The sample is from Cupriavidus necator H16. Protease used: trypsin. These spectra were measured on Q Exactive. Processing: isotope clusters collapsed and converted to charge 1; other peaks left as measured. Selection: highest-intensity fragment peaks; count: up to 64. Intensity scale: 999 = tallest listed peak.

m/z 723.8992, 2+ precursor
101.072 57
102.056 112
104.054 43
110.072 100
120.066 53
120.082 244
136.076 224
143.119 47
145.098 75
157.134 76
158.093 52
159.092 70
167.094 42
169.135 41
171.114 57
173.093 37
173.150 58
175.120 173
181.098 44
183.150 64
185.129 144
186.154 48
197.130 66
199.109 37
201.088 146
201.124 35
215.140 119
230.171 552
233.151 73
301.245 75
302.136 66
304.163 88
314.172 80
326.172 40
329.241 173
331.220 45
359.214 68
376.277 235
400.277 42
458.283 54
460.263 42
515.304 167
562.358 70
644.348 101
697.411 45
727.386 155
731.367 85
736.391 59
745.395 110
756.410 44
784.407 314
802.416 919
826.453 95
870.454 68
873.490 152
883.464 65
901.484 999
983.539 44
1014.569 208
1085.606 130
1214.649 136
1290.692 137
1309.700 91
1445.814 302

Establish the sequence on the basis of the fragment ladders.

The precursor ion at m/z 723.8992 carries charge 2+, so its neutral mass is 1445.784 Da.

The b-ion series, read from the N-terminus, with a start of 1.007 (one proton):
b1 329.241: +328.234 = V with the terminal +229.16
b2 400.277: +71.036 = A
b3 515.304: +115.027 = D
b4 644.348: +129.044 = E
b5 745.395: +101.047 = T
b6 802.416: +57.021 = G
b7 901.484: +99.068 = V
b8 1014.569: +113.085 = L/I
b9 1085.606: +71.037 = A
b10 1214.649: +129.043 = E
What remains between the final b ion and the whole peptide (MH+, less water)? 214.13 = a gap, perhaps L/I + T

That gives (tmt)-VADETGVLAE<gap 214.13>; these steps do not settle the rest. I and L are not distinguished.

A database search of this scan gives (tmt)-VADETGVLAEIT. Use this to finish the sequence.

IT accounts for the 214.13 gap (calc. 214.132).
Whole peptide: calculated 1445.782 Da, measured 1445.784.

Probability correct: 0.99
Peak assignments:
  120.066 y1
  233.151 y2
  329.241 b1
  400.277 b2
  515.304 b3
  644.348 b4
  745.395 b5
  802.416 b6
  901.484 b7
  1014.569 b8
  1085.606 b9
  1214.649 b10
  102.056 y1-H2O
  215.140 y2-H2O
  727.386 b5-H2O
  784.407 b6-H2O
  301.245 a1
  873.490 a7
  157.134 internal-LA-CO
  173.093 internal-AE-CO
  185.129 internal-LA
  201.088 internal-AE
  314.172 internal-LAE
  230.171 whole tag